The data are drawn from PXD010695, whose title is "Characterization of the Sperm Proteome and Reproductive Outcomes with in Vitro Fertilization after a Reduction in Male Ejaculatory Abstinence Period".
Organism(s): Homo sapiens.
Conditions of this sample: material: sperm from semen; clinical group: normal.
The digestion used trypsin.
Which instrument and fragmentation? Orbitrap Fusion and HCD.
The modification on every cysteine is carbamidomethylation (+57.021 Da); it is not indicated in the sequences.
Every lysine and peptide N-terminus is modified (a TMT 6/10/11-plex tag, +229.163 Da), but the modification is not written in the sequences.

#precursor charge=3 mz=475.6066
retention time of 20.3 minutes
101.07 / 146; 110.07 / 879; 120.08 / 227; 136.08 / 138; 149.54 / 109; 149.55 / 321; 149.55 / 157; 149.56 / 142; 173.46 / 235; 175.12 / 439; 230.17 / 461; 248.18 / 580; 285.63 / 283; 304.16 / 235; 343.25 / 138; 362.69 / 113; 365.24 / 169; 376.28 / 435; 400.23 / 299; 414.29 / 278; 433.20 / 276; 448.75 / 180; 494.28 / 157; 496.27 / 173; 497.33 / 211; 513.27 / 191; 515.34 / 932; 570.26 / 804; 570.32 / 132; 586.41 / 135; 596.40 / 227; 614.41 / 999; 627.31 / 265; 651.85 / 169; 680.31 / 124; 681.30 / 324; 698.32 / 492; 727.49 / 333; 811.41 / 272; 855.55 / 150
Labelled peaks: [(175.12, "y1"), (304.16, "y2"), (433.20, "y3"), (570.26, "y4"), (285.63, "y4^2+"), (698.32, "y5"), (811.41, "y6"), (343.25, "b1"), (414.29, "b2"), (515.34, "b3"), (614.41, "b4"), (727.49, "b5"), (855.55, "b6"), (680.31, "y5-H2O"), (681.30, "y5-NH3"), (497.33, "b3-H2O"), (596.40, "b4-H2O"), (586.41, "a4"), (101.07, "imm(Q)"), (110.07, "imm(H)"), (230.17, "tag ion")]
Putative IDs:
  IATVLQHEER (high)
Modified residues: only the fixed ones; Chemical formula: C59[13C]4H106N17[15N]O19; Calculated monoisotopic mass: 1423.7986 Da; Matched intensity: 66%; Bond coverage: 9 of 9; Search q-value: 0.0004; From protein: GATOR1 complex protein NPRL3 (NPRL3, Q12980); Residues: 149-158; Organism: Homo sapiens; Neutral mass: 1423.798 Da; Order not fixed by the main ion series: none